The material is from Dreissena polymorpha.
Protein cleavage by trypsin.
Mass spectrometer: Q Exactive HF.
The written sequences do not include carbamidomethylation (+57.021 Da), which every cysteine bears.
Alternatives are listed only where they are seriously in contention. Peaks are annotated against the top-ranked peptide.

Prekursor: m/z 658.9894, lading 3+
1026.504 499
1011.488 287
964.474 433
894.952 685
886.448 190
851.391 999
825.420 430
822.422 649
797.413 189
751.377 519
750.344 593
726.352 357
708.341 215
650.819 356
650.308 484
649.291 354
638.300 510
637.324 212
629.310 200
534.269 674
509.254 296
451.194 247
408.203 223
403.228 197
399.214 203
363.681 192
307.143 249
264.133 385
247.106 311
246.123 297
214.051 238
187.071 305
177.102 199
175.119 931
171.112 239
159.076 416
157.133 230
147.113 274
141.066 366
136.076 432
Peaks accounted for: 175.12 y1+ +R, 403.23 y3+ +ID, 534.27 y4+ +M, 649.29 y5+ +D, 750.34 y6+ +T, 851.39 y7+ +T, 964.47 y8+ +L, 894.95 y16++, 187.07 b2+ +GE, 1011.49 b10+, 159.08 a2+
Likeliest peptide: GEPAQRGDTVLTTDMIDR (90%)
Share of listed intensity explained: 39%; Bond coverage: 8 of 17; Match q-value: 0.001; Source protein: Uncharacterized protein (DPMN_064730, A0A9D4CCR3); Residues: 267-284; Protein's organism: Dreissena polymorpha